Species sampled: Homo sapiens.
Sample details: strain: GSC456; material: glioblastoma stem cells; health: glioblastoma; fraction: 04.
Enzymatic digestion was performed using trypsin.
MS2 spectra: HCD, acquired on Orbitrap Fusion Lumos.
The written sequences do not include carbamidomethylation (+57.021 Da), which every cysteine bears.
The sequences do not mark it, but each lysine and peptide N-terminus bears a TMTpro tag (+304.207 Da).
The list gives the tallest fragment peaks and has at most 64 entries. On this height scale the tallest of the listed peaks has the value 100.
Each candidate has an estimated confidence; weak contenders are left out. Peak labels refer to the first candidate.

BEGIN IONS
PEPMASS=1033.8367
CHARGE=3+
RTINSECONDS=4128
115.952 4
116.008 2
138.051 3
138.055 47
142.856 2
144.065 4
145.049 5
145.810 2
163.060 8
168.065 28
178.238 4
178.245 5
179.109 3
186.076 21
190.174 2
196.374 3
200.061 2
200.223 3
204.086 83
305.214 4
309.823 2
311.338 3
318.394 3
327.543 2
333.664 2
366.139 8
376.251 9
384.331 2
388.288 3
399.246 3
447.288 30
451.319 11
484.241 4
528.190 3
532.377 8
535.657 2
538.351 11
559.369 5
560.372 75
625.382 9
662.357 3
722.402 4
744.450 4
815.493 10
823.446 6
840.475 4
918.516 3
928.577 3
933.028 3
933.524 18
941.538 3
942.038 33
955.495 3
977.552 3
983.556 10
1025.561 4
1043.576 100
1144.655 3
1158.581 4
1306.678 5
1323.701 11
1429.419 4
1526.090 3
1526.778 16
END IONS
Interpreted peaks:
y1	451.319
y2	538.351
y3	625.382
y5	840.475
y6	955.495
y10	1323.701
y10 2+	662.357
b1	376.251
b2	447.288
b3	560.372
b5	744.450
b6	815.493
b7	928.577
b9	1144.655
y4-NH3	722.402
y5-NH3	823.446
y10-NH3	1306.678
a3	532.377
HexNAc fragment	138.055
HexNAc fragment	144.065
HexNAc-2H2O	168.065
HexNAc-H2O	186.076
HexNAc	204.086
HexHexNAc	366.139
Hex2HexNAc	528.190
Y0 2+	942.038
Y1 2+	1043.576
internal-PSALD	484.241
tag ion	305.214
Assignment: AAIPSALDTN[Glycan:HexNAc2Hex5]SSK
Match confidence: probable
Modifications: an N-glycan of composition HexNAc2Hex5 on N10; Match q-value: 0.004; Protein: Galectin-3-binding protein (LGALS3BP, Q08380); Neutral mass: 3098.488 Da; Order taken from the database: P4-S5